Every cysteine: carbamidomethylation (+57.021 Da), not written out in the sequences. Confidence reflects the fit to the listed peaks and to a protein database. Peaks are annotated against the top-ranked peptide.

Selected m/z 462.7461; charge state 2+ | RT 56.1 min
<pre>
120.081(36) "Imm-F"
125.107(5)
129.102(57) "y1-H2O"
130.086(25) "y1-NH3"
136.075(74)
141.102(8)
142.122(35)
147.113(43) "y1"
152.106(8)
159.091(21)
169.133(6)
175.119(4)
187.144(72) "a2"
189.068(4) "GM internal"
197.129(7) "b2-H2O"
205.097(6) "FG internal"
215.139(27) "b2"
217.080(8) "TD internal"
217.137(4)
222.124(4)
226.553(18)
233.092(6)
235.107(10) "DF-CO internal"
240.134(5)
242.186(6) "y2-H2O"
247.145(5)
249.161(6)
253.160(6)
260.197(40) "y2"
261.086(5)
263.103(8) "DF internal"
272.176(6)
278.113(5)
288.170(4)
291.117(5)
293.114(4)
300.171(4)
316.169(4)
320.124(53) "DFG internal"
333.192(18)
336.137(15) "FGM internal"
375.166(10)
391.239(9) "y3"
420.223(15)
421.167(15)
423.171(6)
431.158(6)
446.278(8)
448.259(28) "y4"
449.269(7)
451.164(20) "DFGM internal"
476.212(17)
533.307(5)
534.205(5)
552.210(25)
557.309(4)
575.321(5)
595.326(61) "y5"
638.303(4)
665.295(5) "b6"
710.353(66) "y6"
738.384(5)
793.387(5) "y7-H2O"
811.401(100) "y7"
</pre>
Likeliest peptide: ITDFGMIK (confidence 0.99)
Mods: none
Molecular formula: C42H69N9O12S
Theoretical neutral mass: 923.4786 Da
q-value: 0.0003
Protein match: Phosphomannomutase (Ferpe_1295, H9UCY0)
Species: Fervidobacterium pennivorans
Order not shown by the fragments: none

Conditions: Sample from Fervidobacterium pennivorans DSM 9078. Experimental condition: strain: DSM 9078; genome: CP003260. The proteins were cleaved with trypsin. Instrument of acquisition: Orbitrap Exploris 480.